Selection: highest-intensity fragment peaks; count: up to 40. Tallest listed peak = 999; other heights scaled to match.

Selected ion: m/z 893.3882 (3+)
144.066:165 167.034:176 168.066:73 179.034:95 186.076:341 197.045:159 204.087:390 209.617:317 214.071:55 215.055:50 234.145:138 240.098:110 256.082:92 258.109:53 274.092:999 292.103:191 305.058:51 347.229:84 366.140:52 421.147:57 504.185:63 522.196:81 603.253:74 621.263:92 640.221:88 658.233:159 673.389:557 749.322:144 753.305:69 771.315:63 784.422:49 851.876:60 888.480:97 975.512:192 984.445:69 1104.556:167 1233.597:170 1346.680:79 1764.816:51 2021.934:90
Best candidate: EQSDDTLEESSQPTQISK + O-linked sugar of composition HexNAc1Hex1NeuAc1 (+656.228 Da) (site open)
Match confidence: 90%
Neutral mass: 2677.143 Da
Fragment annotation: 274.092: NeuAc-H2O oxonium | 673.389: y6 | 204.087: HexNAc oxonium | 186.076: HexNAc-H2O oxonium | 975.512: y9 | 292.103: NeuAc oxonium | 1233.597: y11 | 1104.556: y10 | 144.066: HexNAc fragment oxonium | 658.233: b6-H2O | 234.145: y2 | 240.098: b2-H2O | 888.480: y8 | 2021.934: Y0 | 347.229: y3 | 1346.680: y12 | 168.066: HexNAc-2H2O oxonium | 771.315: b7-H2O | 258.109: b2 | 366.140: HexHexNAc oxonium | 1764.816: y16 | 784.422: y7-NH3

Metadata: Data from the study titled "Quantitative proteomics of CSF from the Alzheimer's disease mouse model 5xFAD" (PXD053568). Biological source: Mus musculus. Sample conditions: material: cerebrospinal fluid. Digestion enzyme: trypsin. Instrument = Q Exactive HF; fragmentation = HCD.